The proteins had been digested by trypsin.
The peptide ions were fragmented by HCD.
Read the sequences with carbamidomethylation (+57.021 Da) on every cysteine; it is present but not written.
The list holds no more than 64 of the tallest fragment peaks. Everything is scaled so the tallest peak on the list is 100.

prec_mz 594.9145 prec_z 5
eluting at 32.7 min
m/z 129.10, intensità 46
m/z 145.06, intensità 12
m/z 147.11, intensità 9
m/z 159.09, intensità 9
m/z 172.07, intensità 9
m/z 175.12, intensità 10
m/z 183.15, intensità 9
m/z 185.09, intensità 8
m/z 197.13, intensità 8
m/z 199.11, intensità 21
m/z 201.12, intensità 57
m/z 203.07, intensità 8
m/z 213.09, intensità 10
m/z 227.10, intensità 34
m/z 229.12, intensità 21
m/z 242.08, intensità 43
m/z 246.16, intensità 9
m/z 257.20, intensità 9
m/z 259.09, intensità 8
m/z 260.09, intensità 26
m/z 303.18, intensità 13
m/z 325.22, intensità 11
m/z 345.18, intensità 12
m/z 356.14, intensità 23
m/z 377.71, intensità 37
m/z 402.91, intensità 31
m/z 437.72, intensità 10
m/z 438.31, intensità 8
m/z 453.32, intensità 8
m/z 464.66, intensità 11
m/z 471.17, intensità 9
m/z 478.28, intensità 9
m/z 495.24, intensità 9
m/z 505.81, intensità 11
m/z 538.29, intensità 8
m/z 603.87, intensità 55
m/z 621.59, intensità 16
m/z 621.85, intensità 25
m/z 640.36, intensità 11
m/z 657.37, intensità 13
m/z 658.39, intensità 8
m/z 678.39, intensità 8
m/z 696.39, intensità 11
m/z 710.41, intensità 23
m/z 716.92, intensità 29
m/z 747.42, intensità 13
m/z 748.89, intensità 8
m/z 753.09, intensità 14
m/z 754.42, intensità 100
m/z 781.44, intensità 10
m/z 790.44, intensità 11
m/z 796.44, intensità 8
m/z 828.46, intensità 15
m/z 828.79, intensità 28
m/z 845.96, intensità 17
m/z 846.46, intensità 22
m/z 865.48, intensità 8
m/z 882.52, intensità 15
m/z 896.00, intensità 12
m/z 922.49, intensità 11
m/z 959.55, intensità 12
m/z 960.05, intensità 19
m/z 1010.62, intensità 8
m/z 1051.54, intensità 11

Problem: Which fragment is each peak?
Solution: 754.42 = y6 | 201.12 = int. DL-CO | 603.87 = y10^2 | 242.08 = b3-H2O | 377.71 = y6^2 | 227.10 = int. PE | 402.91 = y10^3 | 716.92 = y12^2 | 828.79 = y21^3 isotope | 260.09 = b3 | 356.14 = int. PEE | 846.46 = y14^2 isotope | 229.12 = int. DL | 199.11 = int. PE-CO | 960.05 = y16^2 isotope | 845.96 = y14^2 | 828.46 = y21^3 | 882.52 = y7 | 753.09 = y19^3 | 657.37 = y5 | 303.18 = y2 | 959.55 = y16^2 | 145.06 = b2 | 696.39 = int. PIKVEE | 325.22 = int. PVK | 505.81 = y8^2 | 213.09 = int. DP | 781.44 = y13^2 | 175.12 = y1 | 471.17 = int. DPEE | 478.28 = y12^3 | 257.20 = int. KK | 438.31 = int. PIKV | 453.32 = int. PVKK | 1010.62 = y8 | 185.09 = int. DP-CO | 203.07 = int. SD | 197.13 = int. PV | 259.09 = int. EE

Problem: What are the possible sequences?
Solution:
  GSDLDPEEPIKVEEPEPVKKPPKEQR: almost certain, 99%

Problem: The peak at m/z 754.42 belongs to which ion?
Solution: For m/z 754.42, the assignment is y6: the last 6 residues (PPKEQR), charge 1+.